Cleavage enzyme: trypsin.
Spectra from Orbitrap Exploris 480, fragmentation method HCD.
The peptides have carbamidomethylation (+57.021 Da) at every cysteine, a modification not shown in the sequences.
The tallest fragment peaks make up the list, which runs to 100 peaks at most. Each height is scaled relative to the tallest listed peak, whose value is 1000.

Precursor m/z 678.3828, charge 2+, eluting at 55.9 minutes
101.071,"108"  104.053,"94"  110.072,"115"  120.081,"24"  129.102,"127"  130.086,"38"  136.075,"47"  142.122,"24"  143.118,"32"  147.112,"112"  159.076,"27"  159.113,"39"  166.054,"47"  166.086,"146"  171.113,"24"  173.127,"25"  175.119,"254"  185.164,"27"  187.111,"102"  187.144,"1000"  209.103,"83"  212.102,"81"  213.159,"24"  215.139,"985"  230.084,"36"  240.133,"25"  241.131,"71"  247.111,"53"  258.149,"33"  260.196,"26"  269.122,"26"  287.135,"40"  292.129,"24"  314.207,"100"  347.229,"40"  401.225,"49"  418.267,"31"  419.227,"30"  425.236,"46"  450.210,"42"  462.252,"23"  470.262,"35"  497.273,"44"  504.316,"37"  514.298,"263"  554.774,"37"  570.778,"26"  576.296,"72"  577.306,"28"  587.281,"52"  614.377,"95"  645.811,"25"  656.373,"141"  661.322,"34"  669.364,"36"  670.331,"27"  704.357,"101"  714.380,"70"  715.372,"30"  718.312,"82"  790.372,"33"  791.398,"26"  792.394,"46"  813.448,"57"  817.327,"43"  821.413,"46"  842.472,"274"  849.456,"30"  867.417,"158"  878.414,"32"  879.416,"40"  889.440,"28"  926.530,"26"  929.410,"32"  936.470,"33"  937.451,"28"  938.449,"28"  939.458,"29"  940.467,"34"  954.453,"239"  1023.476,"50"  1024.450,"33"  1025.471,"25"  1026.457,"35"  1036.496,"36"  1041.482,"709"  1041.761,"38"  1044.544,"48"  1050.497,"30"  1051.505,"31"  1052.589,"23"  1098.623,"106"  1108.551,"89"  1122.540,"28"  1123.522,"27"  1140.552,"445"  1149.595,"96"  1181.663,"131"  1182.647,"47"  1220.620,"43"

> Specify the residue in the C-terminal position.
Arginine (R)

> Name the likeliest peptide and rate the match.
TRATLVAEPLER (very high)

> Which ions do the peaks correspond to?
y1 = 175.12 | b2-NH3 = 241.13 | y2-NH3 = 287.14 | b9++ = 470.26 | y4-NH3 = 497.27 | y4 = 514.30 | y6 = 714.38 | y7 = 813.45 | b8 = 842.47 | y8 = 926.53 | y10 = 1098.62 | b11 = 1181.66
Probable second peptide in the scan: TLVSSYQNDTVK, charge 2, m/z 677.85; its peaks: y1 = 147.11 | b2 = 215.14 | b3 = 314.21 | y3 = 347.23 | y4 = 462.25 | y5 = 576.30 | y6 = 704.36 | y7 = 867.42 | y8 = 954.45 | y9 = 1041.48 | y10 = 1140.55